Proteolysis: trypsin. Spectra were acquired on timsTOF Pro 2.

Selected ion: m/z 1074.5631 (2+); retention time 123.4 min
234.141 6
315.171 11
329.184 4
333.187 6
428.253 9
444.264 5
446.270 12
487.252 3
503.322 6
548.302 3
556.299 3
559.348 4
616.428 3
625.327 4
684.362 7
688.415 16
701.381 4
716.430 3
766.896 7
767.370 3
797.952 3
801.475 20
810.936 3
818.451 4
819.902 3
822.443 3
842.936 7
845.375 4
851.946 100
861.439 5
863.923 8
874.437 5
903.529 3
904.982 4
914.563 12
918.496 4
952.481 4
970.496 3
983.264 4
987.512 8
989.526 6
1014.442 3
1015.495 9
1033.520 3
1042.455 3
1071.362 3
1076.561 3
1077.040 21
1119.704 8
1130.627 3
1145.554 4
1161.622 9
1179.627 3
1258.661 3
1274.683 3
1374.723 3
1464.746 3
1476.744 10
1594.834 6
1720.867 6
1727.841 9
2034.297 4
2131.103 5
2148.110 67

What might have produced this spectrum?
SNLIQQW(kyn)LSQQSDLGVISK, 90%

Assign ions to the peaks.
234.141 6 y2
315.171 11 b3
329.184 4 none
333.187 6 none
428.253 9 b4
444.264 5 none
446.270 12 none
487.252 3 none
503.322 6 y5
548.302 3 none
556.299 3 b5
559.348 4 none
616.428 3 none
625.327 4 none
684.362 7 b6
688.415 16 none
701.381 4 none
716.430 3 none
766.896 7 none
767.370 3 none
797.952 3 none
801.475 20 none
810.936 3 none
818.451 4 y8
819.902 3 none
822.443 3 none
842.936 7 none
845.375 4 none
851.946 100 y15-H2O 2+
861.439 5 none
863.923 8 none
874.437 5 b7
903.529 3 none
904.982 4 none
914.563 12 none
918.496 4 none
952.481 4 none
970.496 3 b8-NH3
983.264 4 none
987.512 8 b8
989.526 6 none
1014.442 3 none
1015.495 9 none
1033.520 3 none
1042.455 3 none
1071.362 3 none
1076.561 3 none
1077.040 21 none
1119.704 8 none
1130.627 3 none
1145.554 4 none
1161.622 9 y11
1179.627 3 none
1258.661 3 none
1274.683 3 y12
1374.723 3 none
1464.746 3 y13
1476.744 10 none
1594.834 6 none
1720.867 6 y15
1727.841 9 none
2034.297 4 none
2131.103 5 none
2148.110 67 precursor

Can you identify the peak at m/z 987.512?
Ion: b8. m/z: 987.512. Corresponds to the first 8 residues (SNLIQQWL), charge 1+.

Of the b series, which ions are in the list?
b3, b4, b5, b6, b7 and b8.

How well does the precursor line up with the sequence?
The m/z calculates to 1074.5684, so the error is -4.9 ppm.